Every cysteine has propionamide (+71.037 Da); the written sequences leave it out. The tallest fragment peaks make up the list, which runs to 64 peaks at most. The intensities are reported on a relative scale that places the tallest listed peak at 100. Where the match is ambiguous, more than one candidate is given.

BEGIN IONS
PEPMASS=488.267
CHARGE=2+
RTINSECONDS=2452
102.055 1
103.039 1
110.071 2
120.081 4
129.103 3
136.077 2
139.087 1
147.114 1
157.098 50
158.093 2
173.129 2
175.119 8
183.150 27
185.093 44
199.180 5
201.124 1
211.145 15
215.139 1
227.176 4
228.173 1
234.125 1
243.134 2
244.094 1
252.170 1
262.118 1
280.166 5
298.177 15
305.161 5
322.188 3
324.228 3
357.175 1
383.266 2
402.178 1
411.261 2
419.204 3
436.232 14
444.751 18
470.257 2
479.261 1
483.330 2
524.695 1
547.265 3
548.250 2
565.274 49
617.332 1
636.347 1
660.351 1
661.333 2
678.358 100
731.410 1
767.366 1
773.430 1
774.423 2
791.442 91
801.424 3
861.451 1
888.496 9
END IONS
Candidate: SPLLENFR, high, 99%
Modified residues: none | Molecular formula: C44H70N12O13 | Calculated monoisotopic mass: 974.5185 Da | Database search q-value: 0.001 | Observed mass: 974.519 Da | Stretches of unproven order: none
Peak labels: 102.055 (Imm-E), 120.081 (Imm-F), 157.098 (a2), 158.093 (y1-NH3), 175.119 (y1), 183.150 (internal-PL-CO), 185.093 (b2), 199.180 (internal-LL-CO), 211.145 (internal-PL), 215.139 (internal-LE-CO), 227.176 (internal-LL), 234.125 (internal-NF-CO), 243.134 (internal-LE), 244.094 (internal-EN), 262.118 (internal-NF), 280.166 (b3-H2O), 298.177 (b3), 305.161 (y2-NH3), 322.188 (y2), 324.228 (internal-PLL), 357.175 (internal-LEN), 383.266 (a4), 411.261 (b4), 419.204 (y3-NH3), 436.232 (y3), 444.751 (y7++), 479.261 (precursor-H2O++), 547.265 (y4-H2O), 548.250 (y4-NH3), 565.274 (y4), 660.351 (y5-H2O), 661.333 (y5-NH3), 678.358 (y5), 773.430 (y6-H2O), 774.423 (y6-NH3), 791.442 (y6), 888.496 (y7)

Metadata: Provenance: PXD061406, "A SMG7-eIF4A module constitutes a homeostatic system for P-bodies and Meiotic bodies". Source organism: Arabidopsis thaliana. Cleaved with trypsin. Which instrument and fragmentation? LTQ Orbitrap Elite and HCD.